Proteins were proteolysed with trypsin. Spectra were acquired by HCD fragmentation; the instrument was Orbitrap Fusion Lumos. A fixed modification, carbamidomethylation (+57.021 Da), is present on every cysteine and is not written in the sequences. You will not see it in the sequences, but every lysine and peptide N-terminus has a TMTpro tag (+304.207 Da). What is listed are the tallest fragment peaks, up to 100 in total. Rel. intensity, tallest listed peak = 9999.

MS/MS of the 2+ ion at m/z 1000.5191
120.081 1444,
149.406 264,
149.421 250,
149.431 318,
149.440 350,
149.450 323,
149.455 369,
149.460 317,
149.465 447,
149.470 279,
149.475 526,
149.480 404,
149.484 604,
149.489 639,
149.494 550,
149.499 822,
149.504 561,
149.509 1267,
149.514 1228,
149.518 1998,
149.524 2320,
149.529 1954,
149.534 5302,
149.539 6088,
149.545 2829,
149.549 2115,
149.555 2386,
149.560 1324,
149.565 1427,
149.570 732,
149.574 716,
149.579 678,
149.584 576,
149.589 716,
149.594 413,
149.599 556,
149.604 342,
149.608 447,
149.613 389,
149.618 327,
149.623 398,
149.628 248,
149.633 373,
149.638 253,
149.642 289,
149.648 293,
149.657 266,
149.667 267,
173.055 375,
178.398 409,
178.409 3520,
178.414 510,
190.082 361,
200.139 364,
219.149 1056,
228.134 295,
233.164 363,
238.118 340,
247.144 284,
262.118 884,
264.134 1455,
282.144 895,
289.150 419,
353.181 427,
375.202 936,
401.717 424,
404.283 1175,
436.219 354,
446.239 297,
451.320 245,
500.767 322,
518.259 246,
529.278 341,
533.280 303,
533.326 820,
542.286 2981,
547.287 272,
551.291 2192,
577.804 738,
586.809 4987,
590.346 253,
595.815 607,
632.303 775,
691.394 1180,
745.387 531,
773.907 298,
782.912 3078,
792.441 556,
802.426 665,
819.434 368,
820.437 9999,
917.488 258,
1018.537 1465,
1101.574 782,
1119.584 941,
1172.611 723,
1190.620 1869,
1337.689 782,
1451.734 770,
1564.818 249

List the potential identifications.
VEGTEPTTAFNLFVGN
Assignment confidence: high
Other contenders: none close

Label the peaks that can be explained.
820.437: b_5
1190.620: b_9
1018.537: b_7
120.081: imm. F
691.394: b_4
404.283: b_1
1119.584: b_8
375.202: internal FNL
533.326: b_2
1337.689: b_10
1101.574: b_8-H2O
632.303: internal PTTAFN
1451.734: b_11
1172.611: b_9-H2O
802.426: b_5-H2O
792.441: a_5
289.150: y_3
173.055: y_2-NH3
190.082: y_2
436.219: y_4
446.239: internal AFNL
917.488: b_6
590.346: b_3
1564.818: b_12
518.259: internal PTTAF

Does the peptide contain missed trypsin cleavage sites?
No.